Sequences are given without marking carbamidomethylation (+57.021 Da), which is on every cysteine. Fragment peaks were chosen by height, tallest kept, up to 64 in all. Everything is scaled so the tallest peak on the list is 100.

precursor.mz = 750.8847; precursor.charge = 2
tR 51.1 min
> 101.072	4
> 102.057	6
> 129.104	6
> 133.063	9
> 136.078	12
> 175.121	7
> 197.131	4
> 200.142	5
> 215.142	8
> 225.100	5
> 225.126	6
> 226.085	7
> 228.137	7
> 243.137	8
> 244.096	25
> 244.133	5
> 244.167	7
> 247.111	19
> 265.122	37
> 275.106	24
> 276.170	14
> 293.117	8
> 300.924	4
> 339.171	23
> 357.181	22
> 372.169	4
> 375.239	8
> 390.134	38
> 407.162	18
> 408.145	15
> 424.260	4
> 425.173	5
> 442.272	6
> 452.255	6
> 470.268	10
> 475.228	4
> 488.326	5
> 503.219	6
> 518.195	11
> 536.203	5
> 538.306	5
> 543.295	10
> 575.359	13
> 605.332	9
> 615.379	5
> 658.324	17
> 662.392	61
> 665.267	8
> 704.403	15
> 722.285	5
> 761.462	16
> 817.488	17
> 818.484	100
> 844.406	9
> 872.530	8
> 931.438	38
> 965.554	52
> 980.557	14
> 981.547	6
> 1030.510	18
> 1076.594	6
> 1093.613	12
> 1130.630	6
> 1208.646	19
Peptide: EYDQFGVSSLVTR (prob. 90%)
Modifications: none
Share of listed intensity explained: 60%
Bonds covered: 11 of 12
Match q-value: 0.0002
Measured neutral mass: 1499.755 Da
Order not fixed by the main ion series: E1-Y2
Interpreted peaks: imm. Q (101.072) | a1 (102.057) | imm. Y (136.078) | y1 (175.121) | int(DQ) (244.096) | int(GVS) (244.133) | a2 (265.122) | b2-H2O (275.106) | y2 (276.170) | b2 (293.117) | y3 (375.239) | b3-H2O (390.134) | int(YDQ) (407.162) | b3 (408.145) | y4 (488.326) | b4-H2O (518.195) | b4 (536.203) | y10-H2O²⁺ (538.306) | y5 (575.359) | y6 (662.392) | b5-H2O (665.267) | b6-H2O (722.285) | y7 (761.462) | y8 (818.484) | y9 (965.554) | y10-NH3 (1076.594) | y10 (1093.613) | y11 (1208.646)

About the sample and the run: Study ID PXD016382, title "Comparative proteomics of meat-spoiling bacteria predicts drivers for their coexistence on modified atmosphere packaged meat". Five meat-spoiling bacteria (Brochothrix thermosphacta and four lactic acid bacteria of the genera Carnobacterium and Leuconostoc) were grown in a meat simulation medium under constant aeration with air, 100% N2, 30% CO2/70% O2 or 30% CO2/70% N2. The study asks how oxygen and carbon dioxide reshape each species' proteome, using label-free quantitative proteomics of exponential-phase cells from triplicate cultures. The sample: material: bacterial cells; medium: meat simulation medium; time: exponential growth phase. The proteins were cleaved with trypsin. Setup: Q Exactive HF-X, HCD.